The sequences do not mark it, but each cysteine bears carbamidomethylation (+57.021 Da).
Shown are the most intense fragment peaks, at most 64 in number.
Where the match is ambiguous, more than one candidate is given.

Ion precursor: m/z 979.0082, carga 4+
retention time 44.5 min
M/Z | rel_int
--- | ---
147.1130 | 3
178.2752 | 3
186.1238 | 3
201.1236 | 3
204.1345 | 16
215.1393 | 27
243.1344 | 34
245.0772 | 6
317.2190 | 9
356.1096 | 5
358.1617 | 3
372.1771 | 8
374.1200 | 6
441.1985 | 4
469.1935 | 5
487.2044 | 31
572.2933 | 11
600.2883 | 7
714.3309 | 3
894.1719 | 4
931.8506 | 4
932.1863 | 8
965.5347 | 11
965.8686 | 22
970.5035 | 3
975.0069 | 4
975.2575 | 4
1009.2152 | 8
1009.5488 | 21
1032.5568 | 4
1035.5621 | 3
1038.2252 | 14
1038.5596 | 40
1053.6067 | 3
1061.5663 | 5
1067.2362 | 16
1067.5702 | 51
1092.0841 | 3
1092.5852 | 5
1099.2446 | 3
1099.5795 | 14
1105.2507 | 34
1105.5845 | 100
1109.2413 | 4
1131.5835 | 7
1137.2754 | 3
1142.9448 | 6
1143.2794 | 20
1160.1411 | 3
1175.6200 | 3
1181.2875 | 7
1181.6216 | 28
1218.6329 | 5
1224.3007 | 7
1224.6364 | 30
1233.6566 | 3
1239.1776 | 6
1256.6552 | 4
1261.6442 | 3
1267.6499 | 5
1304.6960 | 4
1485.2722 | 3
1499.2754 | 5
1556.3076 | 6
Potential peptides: {"LEEDINSSMTNSTAASRPPVTLRLVVPATQCGSLIGK": "strong, 90%"}
Chemical formula: C165H282N48O57S2 | Calculated mass: 3912.0085 Da | Precursor mass error: -1.2 ppm | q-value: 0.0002 | From protein: Poly(rC)-binding protein 1 (PCBP1, Q15365) | Taxon: Homo sapiens | Neutral mass: 3912.004 Da | Residues whose order the peaks leave open: L1-E2, N11-R17, P18-V26, P27-L34
Matched peaks:
m/z 147.1130: y1
m/z 186.1238: y2-18
m/z 204.1345: y2
m/z 215.1393: a2
m/z 243.1344: b2
m/z 317.2190: y3
m/z 356.1096: int(EED-18)
m/z 358.1617: int(EDI)
m/z 372.1771: b3
m/z 374.1200: int(EED)
m/z 469.1935: b4-18
m/z 487.2044: b4
m/z 572.2933: a5
m/z 600.2883: b5
m/z 714.3309: b6
m/z 931.8506: y27(3+)
m/z 932.1863: y27(3+) 13C
m/z 965.5347: y28(3+)
m/z 965.8686: y28(3+) 13C
m/z 1009.2152: y29(3+)
m/z 1009.5488: y29(3+) 13C
m/z 1038.2252: y30(3+)
m/z 1038.5596: y30(3+) 13C
m/z 1053.6067: y20(2+)
m/z 1067.2362: y31(3+)
m/z 1067.5702: y31(3+) 13C
m/z 1105.2507: y32(3+)
m/z 1105.5845: y32(3+) 13C
m/z 1131.5835: y11
m/z 1142.9448: y33(3+)
m/z 1143.2794: y33(3+) 13C
m/z 1181.2875: y34(3+)
m/z 1181.6216: y34(3+) 13C
m/z 1224.3007: y35(3+)
m/z 1224.6364: y35(3+) 13C

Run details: Species in the dataset: Homo sapiens and Mus musculus. Recorded for this sample: genotype: JMJD5 catalytically dead mutant. The digesting enzyme was trypsin. Mass spectrometer: Orbitrap Fusion Lumos. Fragmentation method: HCD.